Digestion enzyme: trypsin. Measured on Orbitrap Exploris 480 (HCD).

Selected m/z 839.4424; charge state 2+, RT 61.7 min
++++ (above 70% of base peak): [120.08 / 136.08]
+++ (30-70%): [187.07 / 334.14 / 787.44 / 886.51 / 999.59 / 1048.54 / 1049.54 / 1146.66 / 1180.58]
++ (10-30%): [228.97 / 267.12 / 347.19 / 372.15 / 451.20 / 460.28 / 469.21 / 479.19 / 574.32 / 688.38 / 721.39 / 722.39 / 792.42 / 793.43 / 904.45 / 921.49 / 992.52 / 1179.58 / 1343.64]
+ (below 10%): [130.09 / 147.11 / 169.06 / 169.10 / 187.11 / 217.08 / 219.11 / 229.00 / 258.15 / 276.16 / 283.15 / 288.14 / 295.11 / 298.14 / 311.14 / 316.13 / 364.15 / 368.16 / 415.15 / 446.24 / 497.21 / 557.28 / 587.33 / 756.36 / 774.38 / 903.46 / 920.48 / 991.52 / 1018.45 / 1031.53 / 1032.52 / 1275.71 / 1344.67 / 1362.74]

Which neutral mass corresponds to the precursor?
Evaluating 2 × (m/z − 1.00728) gives 1676.870 Da.

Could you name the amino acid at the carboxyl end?
R, that is, arginine.

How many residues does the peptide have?
15 residues in total.

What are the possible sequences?
VSESEFLVVTNAINR (confidence 99%)

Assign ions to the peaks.
120.08 F immonium, 886.51 y8, 787.44 y7, 999.59 y9, 1146.66 y10, 688.38 y6, 1362.74 y12, 587.33 y5, 1275.71 y11, 774.38 b7-H2O, 364.15 SEF internal, 169.10 b2-H2O, 187.11 b2, 298.14 b3-H2O